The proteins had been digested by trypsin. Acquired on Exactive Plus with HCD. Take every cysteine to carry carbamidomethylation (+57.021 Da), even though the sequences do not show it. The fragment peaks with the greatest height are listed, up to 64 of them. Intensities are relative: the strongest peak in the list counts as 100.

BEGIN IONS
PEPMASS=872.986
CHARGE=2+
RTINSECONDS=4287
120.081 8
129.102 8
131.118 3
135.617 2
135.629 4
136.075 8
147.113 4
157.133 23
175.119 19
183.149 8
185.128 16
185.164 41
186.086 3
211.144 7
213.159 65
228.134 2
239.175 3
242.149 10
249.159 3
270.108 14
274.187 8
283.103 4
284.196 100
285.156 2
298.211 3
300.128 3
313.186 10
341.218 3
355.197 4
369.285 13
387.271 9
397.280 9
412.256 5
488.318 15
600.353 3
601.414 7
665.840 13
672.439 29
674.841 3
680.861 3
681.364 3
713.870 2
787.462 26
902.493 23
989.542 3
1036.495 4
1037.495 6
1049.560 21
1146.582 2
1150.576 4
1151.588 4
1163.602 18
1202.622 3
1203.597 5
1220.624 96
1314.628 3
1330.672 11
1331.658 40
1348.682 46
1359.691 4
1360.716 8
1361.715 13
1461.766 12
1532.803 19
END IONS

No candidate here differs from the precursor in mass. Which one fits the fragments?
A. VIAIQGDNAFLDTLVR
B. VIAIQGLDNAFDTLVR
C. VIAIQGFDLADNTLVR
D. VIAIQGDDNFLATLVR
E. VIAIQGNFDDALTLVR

Option E. Number of matched b and y ions: 13 for A, 13 for B, 13 for C, 14 for D and 17 for E.

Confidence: near certain
Peak annotations: y1 175.119 | y2 274.187 | y3 387.271 | y4 488.318 | y6 672.439 | y7 787.462 | y8 902.493 | y9 1049.560 | y10 1163.602 | y11 1220.624 | y12 1348.682 | y12^2 674.841 | y13 1461.766 | y14 1532.803 | b2 213.159 | b3 284.196 | b4 397.280 | y10-NH3 1146.582 | y11-H2O 1202.622 | y11-NH3 1203.597 | y12-H2O 1330.672 | y12-NH3 1331.658 | y12-H2O^2 665.840 | a2 185.164 | a4 369.285 | internal-IA-CO 157.133 | internal-IA 185.128 | internal-QG 186.086 | internal-IQ 242.149 | internal-IAI 298.211 | internal-QGN 300.128 | internal-AIQ 313.186 | imm(F) 120.081